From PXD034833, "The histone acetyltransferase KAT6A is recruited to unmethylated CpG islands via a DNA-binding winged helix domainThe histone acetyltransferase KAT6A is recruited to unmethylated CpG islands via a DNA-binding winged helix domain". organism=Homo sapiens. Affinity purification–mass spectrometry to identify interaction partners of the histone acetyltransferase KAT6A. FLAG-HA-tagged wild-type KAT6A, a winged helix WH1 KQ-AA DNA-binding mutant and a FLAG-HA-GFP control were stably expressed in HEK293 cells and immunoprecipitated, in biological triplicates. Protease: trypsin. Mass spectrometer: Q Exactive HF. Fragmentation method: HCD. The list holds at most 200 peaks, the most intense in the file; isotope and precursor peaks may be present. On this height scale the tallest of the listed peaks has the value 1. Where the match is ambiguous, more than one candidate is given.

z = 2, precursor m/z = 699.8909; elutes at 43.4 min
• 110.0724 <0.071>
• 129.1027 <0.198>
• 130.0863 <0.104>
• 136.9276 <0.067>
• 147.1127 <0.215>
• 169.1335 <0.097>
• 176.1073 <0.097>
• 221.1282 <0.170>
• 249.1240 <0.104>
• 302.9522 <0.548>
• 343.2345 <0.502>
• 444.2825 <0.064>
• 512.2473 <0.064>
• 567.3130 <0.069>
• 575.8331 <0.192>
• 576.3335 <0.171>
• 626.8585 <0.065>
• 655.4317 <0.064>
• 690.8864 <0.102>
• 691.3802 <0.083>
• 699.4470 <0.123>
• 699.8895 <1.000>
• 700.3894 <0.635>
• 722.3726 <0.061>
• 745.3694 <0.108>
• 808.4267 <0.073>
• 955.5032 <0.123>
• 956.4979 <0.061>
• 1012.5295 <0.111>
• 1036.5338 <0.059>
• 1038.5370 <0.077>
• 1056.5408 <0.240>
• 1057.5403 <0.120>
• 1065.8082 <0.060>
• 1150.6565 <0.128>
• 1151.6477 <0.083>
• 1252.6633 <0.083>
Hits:
#1 FTPERNPITPVK: 0.90
Modified residues: none
Theoretical neutral mass: 1397.7667 Da
Error: +0.4 ppm
Bond coverage: 5 of 11
Protein match: Transcription factor E2F7 (E2F7, Q96AV8)
Taxon: Homo sapiens
Observed mass: 1397.767 Da
Order not shown by the fragments: F1-T2, P3-N6, P7-I8, P10-V11
What each peak is: 699.8895 -> prec++, 700.3894 -> prec++ 13C, 343.2345 -> y3, 1056.5408 -> b9, 147.1127 -> y1, 129.1027 -> y1-H2O, 575.8331 -> y10++, 576.3335 -> y10++ 13C, 221.1282 -> a2, 1150.6565 -> y10, 955.5032 -> b8, 1057.5403 -> b9 13C, 745.3694 -> b6, 249.1240 -> b2, 130.0863 -> y1-NH3, 690.8864 -> prec-H2O++, 1252.6633 -> b11, 1038.5370 -> b9-H2O, 567.3130 -> y10-NH3++, 444.2825 -> y4